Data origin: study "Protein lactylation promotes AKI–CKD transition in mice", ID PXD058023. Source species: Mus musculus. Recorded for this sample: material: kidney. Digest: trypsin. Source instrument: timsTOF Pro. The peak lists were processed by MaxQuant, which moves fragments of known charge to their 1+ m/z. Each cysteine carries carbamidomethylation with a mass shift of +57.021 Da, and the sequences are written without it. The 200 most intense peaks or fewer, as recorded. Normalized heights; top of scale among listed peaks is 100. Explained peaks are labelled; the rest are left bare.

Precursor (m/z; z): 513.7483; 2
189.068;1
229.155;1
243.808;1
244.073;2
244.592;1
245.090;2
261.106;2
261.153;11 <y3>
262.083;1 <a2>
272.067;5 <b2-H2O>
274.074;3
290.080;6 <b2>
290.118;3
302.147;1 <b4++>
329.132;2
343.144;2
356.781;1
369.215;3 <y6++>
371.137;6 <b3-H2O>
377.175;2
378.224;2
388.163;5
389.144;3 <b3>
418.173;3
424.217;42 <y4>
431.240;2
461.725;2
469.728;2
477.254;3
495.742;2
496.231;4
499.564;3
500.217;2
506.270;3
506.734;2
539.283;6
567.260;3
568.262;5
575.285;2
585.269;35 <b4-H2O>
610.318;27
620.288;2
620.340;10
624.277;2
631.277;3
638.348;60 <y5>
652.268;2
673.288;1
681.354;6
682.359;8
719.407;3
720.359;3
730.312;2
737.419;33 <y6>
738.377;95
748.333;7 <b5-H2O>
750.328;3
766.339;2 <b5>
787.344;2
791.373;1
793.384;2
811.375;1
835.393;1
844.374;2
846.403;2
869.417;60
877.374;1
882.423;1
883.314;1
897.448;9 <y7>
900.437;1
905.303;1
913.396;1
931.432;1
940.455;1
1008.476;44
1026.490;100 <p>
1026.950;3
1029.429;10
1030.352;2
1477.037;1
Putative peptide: ECVK[hydroxyisobutyryl]YGGK
Match probability: 0.90
Modified residues: hydroxyisobutyrylation on K4; Monoisotopic mass: 1025.4852 Da; Precursor error: -3.1 ppm; Matched intensity: 46%; Bond coverage: 5 of 7; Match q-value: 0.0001; Protein: Electrogenic sodium bicarbonate cotransporter 1 (Slc4a4, O88343); Measured neutral mass: 1025.482 Da